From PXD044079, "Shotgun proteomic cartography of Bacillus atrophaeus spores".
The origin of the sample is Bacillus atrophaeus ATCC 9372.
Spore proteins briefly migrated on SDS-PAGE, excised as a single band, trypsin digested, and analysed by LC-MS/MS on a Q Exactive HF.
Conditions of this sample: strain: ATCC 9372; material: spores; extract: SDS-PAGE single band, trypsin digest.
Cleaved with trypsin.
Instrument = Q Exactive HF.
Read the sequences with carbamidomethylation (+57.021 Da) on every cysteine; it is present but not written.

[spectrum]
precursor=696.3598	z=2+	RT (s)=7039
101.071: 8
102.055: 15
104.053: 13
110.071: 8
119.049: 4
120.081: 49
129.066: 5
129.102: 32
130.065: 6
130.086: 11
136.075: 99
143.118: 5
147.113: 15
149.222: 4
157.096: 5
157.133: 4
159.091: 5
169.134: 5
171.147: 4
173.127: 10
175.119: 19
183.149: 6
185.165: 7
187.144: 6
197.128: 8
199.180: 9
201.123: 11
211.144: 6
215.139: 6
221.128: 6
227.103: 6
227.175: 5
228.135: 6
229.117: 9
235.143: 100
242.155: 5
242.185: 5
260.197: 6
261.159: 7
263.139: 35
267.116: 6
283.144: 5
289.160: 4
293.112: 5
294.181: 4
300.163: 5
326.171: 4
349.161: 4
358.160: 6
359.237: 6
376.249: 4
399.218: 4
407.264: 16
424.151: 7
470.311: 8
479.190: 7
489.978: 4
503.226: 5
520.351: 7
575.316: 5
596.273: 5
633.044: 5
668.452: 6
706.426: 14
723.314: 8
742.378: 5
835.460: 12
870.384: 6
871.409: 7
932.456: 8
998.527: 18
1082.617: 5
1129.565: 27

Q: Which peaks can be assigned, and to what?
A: 147.11 y1 +K, 260.20 y2 +L, 407.26 y3 +F, 520.35 y4 +L, 706.43 y5 +W, 835.46 y6 +E, 998.53 y7 +Y, 1129.57 y8 +M, 263.14 b2 +YV, 129.10 y1-18, 130.09 y1-17, 242.19 y2-18, 235.14 a2, 261.16 int. LF, 293.11 int. YE, 424.15 int. MYE, 479.19 int. YEW, 102.06 immonium E, 104.05 immonium M, 120.08 immonium F, 136.08 immonium Y, 159.09 immonium W

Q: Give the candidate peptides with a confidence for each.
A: YVMYEWLFLK
Confidence: confident

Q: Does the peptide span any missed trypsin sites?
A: Count: 0.

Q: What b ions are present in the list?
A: b2.